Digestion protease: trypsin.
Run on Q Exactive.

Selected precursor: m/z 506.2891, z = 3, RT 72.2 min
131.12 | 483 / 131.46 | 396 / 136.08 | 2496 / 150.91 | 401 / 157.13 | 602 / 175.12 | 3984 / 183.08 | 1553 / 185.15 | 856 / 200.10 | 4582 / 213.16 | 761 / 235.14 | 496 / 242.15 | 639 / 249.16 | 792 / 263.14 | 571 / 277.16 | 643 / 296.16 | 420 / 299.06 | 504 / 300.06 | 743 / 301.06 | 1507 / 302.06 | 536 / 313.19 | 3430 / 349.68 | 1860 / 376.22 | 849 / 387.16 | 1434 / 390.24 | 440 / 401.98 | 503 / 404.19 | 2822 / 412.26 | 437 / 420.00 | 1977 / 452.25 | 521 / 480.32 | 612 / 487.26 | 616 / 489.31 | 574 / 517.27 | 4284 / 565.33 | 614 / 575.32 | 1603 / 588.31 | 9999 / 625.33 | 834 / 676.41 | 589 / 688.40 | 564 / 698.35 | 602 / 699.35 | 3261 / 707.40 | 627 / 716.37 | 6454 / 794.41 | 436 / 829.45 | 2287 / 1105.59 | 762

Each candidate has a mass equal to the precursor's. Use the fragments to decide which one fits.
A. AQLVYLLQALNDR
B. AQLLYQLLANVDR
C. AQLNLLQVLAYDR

Answer: A

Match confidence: confident, 99%
Matched peaks: 175.12 [y1 +R], 404.19 [y3 +ND], 517.27 [y4 +L], 588.31 [y5 +A], 716.37 [y6 +Q], 829.45 [y7 +L], 1105.59 [y9 +YL], 200.10 [b2 +AQ], 313.19 [b3 +L], 412.26 [b4 +V], 575.32 [b5 +Y], 688.40 [b6 +L], 387.16 [y3-NH3], 698.35 [y6-H2O], 699.35 [y6-NH3], 349.68 [y6-H2O++], 183.08 [b2-NH3], 296.16 [b3-NH3], 213.16 [LV internal], 235.14 [VY-CO internal], 242.15 [QL internal], 249.16 [YL-CO internal], 263.14 [VY internal], 277.16 [YL internal], 376.22 [LVY internal], 390.24 [YLL internal], 489.31 [LVYL internal], 136.08 [Y immonium]